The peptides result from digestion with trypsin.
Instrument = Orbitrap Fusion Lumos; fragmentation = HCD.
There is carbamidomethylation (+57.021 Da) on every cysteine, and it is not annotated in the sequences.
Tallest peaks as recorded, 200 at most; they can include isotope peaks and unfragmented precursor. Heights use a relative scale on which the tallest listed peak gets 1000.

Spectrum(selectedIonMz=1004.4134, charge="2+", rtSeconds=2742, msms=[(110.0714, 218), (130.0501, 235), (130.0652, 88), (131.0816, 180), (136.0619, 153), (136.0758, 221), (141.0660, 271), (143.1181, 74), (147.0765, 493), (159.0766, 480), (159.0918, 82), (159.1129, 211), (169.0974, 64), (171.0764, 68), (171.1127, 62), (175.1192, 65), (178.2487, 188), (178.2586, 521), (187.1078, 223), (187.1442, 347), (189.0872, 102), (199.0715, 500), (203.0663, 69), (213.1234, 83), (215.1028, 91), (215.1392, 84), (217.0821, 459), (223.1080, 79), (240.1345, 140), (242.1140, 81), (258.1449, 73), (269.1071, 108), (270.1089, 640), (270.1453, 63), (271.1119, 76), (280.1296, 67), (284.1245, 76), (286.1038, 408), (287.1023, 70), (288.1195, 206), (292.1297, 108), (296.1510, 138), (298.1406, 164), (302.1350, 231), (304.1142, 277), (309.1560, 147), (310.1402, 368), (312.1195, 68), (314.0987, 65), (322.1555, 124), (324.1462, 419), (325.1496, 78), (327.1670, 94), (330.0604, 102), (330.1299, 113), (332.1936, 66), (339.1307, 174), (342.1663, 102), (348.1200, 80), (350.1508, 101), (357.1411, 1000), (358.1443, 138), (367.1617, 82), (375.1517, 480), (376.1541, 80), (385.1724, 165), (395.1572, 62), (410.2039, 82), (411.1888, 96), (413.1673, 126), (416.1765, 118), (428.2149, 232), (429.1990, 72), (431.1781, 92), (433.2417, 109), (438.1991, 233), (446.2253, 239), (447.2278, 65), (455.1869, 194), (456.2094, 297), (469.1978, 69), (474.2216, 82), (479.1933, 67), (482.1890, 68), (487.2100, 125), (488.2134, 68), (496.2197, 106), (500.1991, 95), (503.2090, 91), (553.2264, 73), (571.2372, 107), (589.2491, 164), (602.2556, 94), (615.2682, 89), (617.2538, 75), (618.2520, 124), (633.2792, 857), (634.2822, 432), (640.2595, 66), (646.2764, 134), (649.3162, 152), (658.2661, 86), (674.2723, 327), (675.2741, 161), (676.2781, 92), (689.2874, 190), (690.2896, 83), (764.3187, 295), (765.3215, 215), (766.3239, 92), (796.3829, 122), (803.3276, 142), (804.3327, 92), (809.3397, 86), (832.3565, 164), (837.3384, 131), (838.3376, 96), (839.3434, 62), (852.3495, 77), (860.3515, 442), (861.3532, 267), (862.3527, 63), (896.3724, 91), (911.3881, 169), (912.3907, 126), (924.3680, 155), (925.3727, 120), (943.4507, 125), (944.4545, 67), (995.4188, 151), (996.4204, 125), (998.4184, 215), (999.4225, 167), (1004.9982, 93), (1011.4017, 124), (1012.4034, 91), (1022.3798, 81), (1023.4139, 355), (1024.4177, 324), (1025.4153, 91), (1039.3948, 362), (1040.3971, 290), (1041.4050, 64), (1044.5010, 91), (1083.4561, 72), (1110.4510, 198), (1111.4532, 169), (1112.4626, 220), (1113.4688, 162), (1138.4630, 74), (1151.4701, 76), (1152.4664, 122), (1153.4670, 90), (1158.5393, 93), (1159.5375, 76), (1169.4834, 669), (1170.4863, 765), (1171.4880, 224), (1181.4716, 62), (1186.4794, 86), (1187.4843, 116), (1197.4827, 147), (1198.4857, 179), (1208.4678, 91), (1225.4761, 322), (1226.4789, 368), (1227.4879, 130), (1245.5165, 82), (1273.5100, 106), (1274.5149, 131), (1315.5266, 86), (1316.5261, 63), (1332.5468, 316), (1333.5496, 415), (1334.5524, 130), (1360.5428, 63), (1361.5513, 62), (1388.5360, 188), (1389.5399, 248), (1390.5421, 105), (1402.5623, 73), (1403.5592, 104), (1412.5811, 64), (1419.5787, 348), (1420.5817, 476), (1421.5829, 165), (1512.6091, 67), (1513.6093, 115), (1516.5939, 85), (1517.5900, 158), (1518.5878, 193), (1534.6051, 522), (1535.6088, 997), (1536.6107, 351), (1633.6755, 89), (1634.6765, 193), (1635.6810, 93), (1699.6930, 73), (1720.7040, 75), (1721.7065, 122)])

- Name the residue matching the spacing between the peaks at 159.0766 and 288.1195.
  Gap 129.0429: glutamate (E), residue mass 129.0426.

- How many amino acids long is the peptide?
  Length: 17 residues.

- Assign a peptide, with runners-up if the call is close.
  ASESVDSYGNSFMHWYQ
Estimated probability: 0.99
Other contenders: none close

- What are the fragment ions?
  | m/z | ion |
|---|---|
| 110.0714 | imm H |
| 130.0501 | y1-17 |
| 131.0816 | a2 |
| 136.0758 | imm Y |
| 141.0660 | b2-18 |
| 147.0765 | y1 |
| 159.0766 | b2 |
| 159.0918 | imm W |
| 270.1089 | b3-18 |
| 271.1119 | b3-18 13C |
| 284.1245 | internal SVD-18 |
| 286.1038 | internal SES-18 |
| 288.1195 | b3 |
| 292.1297 | y2-18 |
| 302.1350 | internal SVD |
| 304.1142 | internal SES |
| 310.1402 | y2 |
| 357.1411 | b4-18 |
| 358.1443 | b4-18 13C |
| 375.1517 | b4 |
| 376.1541 | b4 13C |
| 416.1765 | internal FMH |
| 431.1781 | internal ESVD |
| 446.2253 | a5 |
| 447.2278 | a5 13C |
| 455.1869 | internal MHW |
| 456.2094 | b5-18 |
| 474.2216 | b5 |
| 479.1933 | y3-17 |
| 487.2100 | internal HWY |
| 488.2134 | internal HWY 13C |
| 496.2197 | y3 |
| 503.2090 | internal SFMH |
| 571.2372 | b6-18 |
| 589.2491 | b6 |
| 602.2556 | internal FMHW |
| 615.2682 | y4-18 |
| 618.2520 | internal MHWY |
| 633.2792 | y4 |
| 634.2822 | y4 13C |
| 658.2661 | b7-18 |
| 764.3187 | y5 |
| 765.3215 | y5 13C |
| 766.3239 | y5 13C2 |
| 852.3495 | y14-17^2 |
| 896.3724 | b9 |
| 911.3881 | y6 |
| 912.3907 | y6 13C |
| 998.4184 | y7 |
| 999.4225 | y7 13C |
| 1112.4626 | y8 |
| 1113.4688 | y8 13C |
| 1151.4701 | y9-18 |
| 1152.4664 | y9-17 |
| 1153.4670 | y9-17 13C |
| 1169.4834 | y9 |
| 1170.4863 | y9 13C |
| 1171.4880 | y9 13C2 |
| 1315.5266 | y10-17 |
| 1316.5261 | y10-17 13C |
| 1332.5468 | y10 |
| 1333.5496 | y10 13C |
| 1334.5524 | y10 13C2 |
| 1402.5623 | y11-17 |
| 1403.5592 | y11-17 13C |
| 1419.5787 | y11 |
| 1420.5817 | y11 13C |
| 1421.5829 | y11 13C2 |
| 1512.6091 | b14 |
| 1513.6093 | b14 13C |
| 1516.5939 | y12-18 |
| 1517.5900 | y12-17 |
| 1518.5878 | y12-17 13C |
| 1534.6051 | y12 |
| 1633.6755 | y13 |
| 1720.7040 | y14 |
| 1721.7065 | y14 13C |

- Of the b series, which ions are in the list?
  b2, b3, b4, b5, b6, b9 and b14.

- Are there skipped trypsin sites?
  No missed sites.

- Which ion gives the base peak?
  The identity of the m/z 357.1411 peak is b4-18: the first 4 residues (ASES), charge 1+ after loss of water.